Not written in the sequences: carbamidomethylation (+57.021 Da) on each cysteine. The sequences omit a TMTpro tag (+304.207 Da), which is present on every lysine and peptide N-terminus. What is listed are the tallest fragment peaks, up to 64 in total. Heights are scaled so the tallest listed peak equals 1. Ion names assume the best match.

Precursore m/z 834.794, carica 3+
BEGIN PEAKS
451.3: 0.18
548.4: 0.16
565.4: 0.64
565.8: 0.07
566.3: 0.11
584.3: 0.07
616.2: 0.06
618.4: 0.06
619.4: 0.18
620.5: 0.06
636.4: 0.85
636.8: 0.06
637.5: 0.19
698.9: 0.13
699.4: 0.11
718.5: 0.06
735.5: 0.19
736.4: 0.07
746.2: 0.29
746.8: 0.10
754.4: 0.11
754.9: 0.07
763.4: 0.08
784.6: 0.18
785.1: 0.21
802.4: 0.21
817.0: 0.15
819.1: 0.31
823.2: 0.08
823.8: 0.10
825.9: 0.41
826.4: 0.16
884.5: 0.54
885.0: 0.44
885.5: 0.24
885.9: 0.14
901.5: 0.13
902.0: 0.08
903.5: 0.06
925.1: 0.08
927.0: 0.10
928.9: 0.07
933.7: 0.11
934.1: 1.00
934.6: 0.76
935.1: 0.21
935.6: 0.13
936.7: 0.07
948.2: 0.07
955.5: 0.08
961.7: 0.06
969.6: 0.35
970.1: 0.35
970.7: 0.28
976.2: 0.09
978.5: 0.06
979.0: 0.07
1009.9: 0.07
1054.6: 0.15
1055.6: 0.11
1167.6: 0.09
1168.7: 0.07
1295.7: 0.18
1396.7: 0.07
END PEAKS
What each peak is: y1+ at 451.3 | y2-NH3+ at 548.4 | y2+ at 565.4 | b8++ at 584.3 | y3-H2O+ at 618.4 | y3-NH3+ at 619.4 | y3-NH3+ M+1 at 620.5 | y3+ at 636.4 | b10++ at 698.9 | y4-NH3+ at 718.5 | y4+ at 735.5 | y4+ M+1 at 736.4 | b11-H2O++ at 754.4 | b11++ at 763.4 | b12-H2O++ at 819.1 | b13++ at 884.5 | b14-H2O++ at 925.1 | b14++ at 934.1 | b6+ at 955.5 | b15++ at 969.6 | b7+ at 1054.6 | b7+ M+1 at 1055.6 | b8+ at 1167.6 | b8+ M+1 at 1168.7 | b9+ at 1295.7 | b10+ at 1396.7
Peptide call: GSQTNYVLQTEELVANK (high, 99%)
Matched intensity: 49%; Bond coverage: 10 of 16; Peptide ends: one end was not made by the enzyme; Order taken from the database: G1-Y6, E12-L13

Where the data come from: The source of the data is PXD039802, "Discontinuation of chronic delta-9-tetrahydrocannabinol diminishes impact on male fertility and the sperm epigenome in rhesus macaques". The sample was sourced from Macaca mulatta. Sample conditions: run type: fraction series; material: seminal fluid; mixed conditions: pre-THC, moderate THC, heavy THC and post-discontinuation samples plus pooled reference. Proteins were digested with trypsin. Instrument | Orbitrap Fusion. Fragment m/z values are accurate only to about 0.5.